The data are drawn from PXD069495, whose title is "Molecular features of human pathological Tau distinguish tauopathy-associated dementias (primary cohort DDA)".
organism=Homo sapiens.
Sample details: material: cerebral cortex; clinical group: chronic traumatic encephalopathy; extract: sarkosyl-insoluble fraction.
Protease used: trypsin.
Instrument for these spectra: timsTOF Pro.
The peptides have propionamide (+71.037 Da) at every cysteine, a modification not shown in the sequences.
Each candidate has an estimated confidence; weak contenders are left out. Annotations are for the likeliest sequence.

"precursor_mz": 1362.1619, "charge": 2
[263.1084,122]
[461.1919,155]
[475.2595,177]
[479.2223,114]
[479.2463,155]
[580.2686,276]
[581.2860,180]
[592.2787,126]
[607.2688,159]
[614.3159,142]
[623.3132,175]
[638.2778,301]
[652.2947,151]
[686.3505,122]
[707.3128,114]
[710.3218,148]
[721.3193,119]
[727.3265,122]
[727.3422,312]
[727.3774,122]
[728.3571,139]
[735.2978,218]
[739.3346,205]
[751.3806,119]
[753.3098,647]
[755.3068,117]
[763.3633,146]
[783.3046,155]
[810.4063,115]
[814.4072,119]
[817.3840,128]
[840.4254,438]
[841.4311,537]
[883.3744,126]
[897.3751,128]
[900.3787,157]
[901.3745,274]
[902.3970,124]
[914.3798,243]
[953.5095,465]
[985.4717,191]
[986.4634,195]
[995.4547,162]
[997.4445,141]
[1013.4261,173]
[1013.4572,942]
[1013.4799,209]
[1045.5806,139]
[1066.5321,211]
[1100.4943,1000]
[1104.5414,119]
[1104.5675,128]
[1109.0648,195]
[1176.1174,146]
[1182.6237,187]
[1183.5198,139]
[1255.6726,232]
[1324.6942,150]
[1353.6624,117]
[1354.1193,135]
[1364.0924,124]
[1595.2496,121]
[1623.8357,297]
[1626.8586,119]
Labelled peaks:
mz,ion
479.22,y4
580.27,y5 +T
727.34,y6 +F
840.43,y7 +L
953.51,y8 +L
1182.62,y10 +QT
1324.69,y12 +AA
1623.84,y15 +PTT
638.28,b5
753.31,b6 +D
900.38,b7 +F
1013.46,b8 +I
1100.49,b9 +S
710.32,y6-NH3
735.30,b6-H2O
995.45,b8-H2O
1353.66,prec-NH3²⁺
Proposed peptide: FDVFEDFISPTTAAQTLLFTACSK
Probability correct: 99%
Calculated mass: 2722.3200 Da
Precursor mass error: -4.0 ppm
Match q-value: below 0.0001
Protein: Importin-7 (IPO7, O95373)
Taxon: Homo sapiens
Precursor neutral mass: 2722.309 Da
Order taken from the database: F1-E5, P10-T12, Q15-T16, A21-K24